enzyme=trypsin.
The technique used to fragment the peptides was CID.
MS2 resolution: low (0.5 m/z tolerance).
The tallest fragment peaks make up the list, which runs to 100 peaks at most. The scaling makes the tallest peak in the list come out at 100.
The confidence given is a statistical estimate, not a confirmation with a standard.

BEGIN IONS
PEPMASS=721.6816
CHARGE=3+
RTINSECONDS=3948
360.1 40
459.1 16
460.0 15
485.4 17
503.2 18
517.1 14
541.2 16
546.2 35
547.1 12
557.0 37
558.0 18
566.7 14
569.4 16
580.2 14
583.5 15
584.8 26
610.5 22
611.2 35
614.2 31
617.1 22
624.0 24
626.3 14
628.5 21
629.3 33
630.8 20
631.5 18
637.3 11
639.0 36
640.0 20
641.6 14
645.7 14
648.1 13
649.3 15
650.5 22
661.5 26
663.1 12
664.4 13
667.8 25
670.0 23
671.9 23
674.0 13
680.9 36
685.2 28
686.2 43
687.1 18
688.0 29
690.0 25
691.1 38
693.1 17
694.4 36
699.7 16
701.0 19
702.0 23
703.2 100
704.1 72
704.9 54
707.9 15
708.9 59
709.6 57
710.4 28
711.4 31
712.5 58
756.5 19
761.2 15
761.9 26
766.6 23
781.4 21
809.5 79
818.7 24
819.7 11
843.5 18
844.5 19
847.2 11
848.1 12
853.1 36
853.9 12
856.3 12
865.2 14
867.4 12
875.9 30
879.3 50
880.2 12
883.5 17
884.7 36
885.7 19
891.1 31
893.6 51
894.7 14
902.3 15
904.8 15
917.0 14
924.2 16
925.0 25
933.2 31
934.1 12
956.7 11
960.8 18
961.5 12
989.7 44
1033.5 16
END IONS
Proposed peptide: NALGLDAEVSEAGENFSVGQR
How sure: 0.90
Other candidates: none close
Mods: none | Formula: C90H143N27O35 | Intensity explained: 16% | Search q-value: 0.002 | Order not fixed by the main ion series: N1-A2, G4-L5, D6-V9, S10-G13, E14-F16, G19-R21
Identified fragments:
ion	m/z
y3	360.1
y4	459.1
y5	546.2
y16++	848.1
y18++	933.2
y19++	989.7
b9	883.5
b13++	614.2
b16++	809.5
b17++	853.1
b18-H2O++	893.6
y5 isotope	547.1